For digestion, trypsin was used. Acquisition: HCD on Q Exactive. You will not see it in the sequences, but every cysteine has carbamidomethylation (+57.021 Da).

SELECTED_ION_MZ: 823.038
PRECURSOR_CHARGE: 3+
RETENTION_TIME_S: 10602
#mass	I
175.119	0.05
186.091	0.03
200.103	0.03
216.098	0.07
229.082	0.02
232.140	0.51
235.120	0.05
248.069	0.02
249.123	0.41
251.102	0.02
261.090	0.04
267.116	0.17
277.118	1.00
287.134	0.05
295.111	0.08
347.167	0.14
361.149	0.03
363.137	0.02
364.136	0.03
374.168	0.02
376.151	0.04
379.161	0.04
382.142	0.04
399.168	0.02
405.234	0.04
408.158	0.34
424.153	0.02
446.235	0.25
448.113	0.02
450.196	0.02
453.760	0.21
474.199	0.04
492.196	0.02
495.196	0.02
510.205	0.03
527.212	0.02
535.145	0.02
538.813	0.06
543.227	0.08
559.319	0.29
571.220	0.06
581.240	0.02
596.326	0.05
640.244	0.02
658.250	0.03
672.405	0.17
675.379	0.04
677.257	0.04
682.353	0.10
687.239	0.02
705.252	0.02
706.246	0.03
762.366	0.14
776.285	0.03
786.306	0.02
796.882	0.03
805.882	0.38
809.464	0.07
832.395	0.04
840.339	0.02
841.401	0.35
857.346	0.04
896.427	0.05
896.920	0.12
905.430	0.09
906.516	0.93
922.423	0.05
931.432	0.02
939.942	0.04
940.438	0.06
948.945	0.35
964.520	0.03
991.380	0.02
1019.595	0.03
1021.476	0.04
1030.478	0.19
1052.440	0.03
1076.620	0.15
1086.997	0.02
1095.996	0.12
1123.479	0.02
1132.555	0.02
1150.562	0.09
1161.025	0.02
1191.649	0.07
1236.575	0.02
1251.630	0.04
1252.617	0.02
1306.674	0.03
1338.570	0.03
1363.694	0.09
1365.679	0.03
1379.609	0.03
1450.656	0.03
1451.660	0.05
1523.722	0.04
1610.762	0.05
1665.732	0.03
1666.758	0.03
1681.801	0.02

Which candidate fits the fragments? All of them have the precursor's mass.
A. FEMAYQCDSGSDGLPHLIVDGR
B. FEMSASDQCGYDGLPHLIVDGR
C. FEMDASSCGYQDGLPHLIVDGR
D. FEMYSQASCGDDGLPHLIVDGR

Option D. For the b and y ions, the match counts are 19 for A, 20 for B, 19 for C and 34 for D.

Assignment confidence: very strong
Fragment matches: 175.119: y1; 200.103: int(QA); 216.098: int(SQ); 232.140: y2; 235.120: int(PH); 248.069: int(SC); 249.123: a2; 251.102: int(YS); 261.090: int(EM); 267.116: int(MY-CO); 277.118: b2; 287.134: int(SQA); 295.111: int(MY); 347.167: y3; 361.149: int(YSQ-H2O); 374.168: int(SQAS); 379.161: int(YSQ); 382.142: int(MYS); 405.234: y7 2+; 408.158: b3; 424.153: int(EMY); 446.235: y4; 448.113: int(CGDD); 450.196: int(YSQA); 453.760: y8 2+; 538.813: y10 2+; 543.227: a4; 559.319: y5; 571.220: b4; 596.326: y11 2+; 640.244: b5-H2O; 658.250: b5; 672.405: y6; 675.379: int(PHLIVD); 682.353: y13 2+; 762.366: y14 2+; 786.306: b6; 796.882: y15-H2O 2+; 805.882: y15 2+; 809.464: y7; 832.395: y16-H2O 2+; 841.401: y16 2+; 857.346: b7; 896.427: y17-H2O 2+; 896.920: y17-NH3 2+; 905.430: y17 2+; 906.516: y8; 939.942: y18-H2O 2+; 940.438: y18-NH3 2+; 948.945: y18 2+; 1019.595: y9; 1021.476: y19-H2O 2+; 1030.478: y19 2+; 1076.620: y10; 1086.997: y20-H2O 2+; 1095.996: y20 2+; 1191.649: y11; 1306.674: y12; 1363.694: y13; 1523.722: y14; 1610.762: y15; 1681.801: y16